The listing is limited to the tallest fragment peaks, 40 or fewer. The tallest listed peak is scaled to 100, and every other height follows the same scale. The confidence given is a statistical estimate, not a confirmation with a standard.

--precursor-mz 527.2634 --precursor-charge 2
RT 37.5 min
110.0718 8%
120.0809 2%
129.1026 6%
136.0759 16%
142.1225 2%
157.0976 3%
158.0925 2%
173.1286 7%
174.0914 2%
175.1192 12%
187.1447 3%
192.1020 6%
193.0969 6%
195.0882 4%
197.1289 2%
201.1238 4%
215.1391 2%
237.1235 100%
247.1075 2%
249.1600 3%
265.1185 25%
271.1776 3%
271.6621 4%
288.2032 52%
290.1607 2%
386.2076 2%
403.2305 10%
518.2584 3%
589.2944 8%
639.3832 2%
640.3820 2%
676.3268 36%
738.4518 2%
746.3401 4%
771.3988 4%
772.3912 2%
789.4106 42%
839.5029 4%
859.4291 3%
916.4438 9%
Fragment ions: y1+ at 175.1192, y2+ at 288.2032, y3+ at 403.2305, y4+ at 518.2584, y5+ at 589.2944, y6+ at 676.3268, y7+ at 789.4106, b2+ at 265.1185, y1-NH3+ at 158.0925, y2-NH3+ at 271.1776, y3-NH3+ at 386.2076, y7-H2O+ at 771.3988, y7-NH3+ at 772.3912, b2-H2O+ at 247.1075, a2+ at 237.1235, int LS-CO at 173.1286, int LS at 201.1238, Imm-Y at 136.0759
Potential peptides:
* TYLSADDLR [confident]
Monoisotopic mass: 1052.5138 Da | Intensity explained: 80% | Bond coverage: 7 of 8 | Order not fixed by the main ion series: T1-Y2

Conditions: Biological source: Homo sapiens. Fragmentation was carried out by HCD.